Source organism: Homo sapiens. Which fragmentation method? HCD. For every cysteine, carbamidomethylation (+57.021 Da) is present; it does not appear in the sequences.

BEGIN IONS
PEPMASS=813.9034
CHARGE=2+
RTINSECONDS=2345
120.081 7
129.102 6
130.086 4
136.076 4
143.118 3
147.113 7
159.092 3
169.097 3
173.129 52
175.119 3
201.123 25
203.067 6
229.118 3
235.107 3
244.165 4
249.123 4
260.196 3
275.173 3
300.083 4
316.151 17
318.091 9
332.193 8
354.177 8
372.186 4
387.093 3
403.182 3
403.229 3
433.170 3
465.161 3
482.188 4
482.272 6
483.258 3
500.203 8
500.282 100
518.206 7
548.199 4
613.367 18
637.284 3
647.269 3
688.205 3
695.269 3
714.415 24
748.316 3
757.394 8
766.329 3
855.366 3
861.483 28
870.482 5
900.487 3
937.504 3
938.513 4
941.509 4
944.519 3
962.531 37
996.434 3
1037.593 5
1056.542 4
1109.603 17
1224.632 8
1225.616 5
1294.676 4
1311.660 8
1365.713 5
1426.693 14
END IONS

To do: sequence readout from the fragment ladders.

In neutral form, the 2+ precursor at m/z 813.9034 has a mass of 1625.792 Da.

The y series goes from the C-terminus, and its starting value is water plus a proton (19.018):
y1 147.113: +128.095 = K
y2 275.173: +128.060 = Q
y3 332.193: +57.020 = G
y4 403.229: +71.036 = A
y5 500.282: +97.053 = P
y6 613.367: +113.085 = L/I
y7 714.415: +101.048 = T
y8 861.483: +147.068 = F
y9 962.531: +101.048 = T
y10 1109.603: +147.072 = F
y11 1224.632: +115.029 = D
y12 1311.660: +87.028 = S
y13 1426.693: +115.033 = D
Interval from the last y ion to the full peptide (MH+): 200.11 = a gap that could be L/I + S, or T + V

The b series is read from the N-terminus and starts from a proton (1.007):
b2 201.123: +200.116 = a gap that could be L/I + S, or T + V
b3 316.151: +115.028 = D
b4 403.182: +87.031 = S
b5 518.206: +115.024 = D
b7 766.329: +248.123 = a gap that could be F + T

What the steps support is <200.116>DSDFTFTLPAGQK; they leave the rest open. L stands for leucine or isoleucine, which have the same mass.

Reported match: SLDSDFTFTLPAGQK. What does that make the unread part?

200.116 Da is SL, whose residues add up to 200.116.
The whole peptide comes to 1625.794 Da, against 1625.792 measured.

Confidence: 99%
Ion assignments: 147.113 y1; 275.173 y2; 332.193 y3; 403.229 y4; 500.282 y5; 613.367 y6; 714.415 y7; 861.483 y8; 962.531 y9; 1109.603 y10; 1224.632 y11; 1311.660 y12; 1426.693 y13; 201.123 b2; 316.151 b3; 403.182 b4; 518.206 b5; 766.329 b7; 129.102 y1-H2O; 130.086 y1-NH3; 483.258 y5-NH3; 944.519 y9-H2O; 500.203 b5-H2O; 647.269 b6-H2O; 748.316 b7-H2O; 996.434 b9-H2O; 173.129 a2; 169.097 int(PA); 203.067 int(DS); 229.118 int(LD); 249.123 int(FT); 300.083 int(DSD-H2O); 318.091 int(DSD); 354.177 int(PAGQ); 465.161 int(DSDF); 120.081 immonium F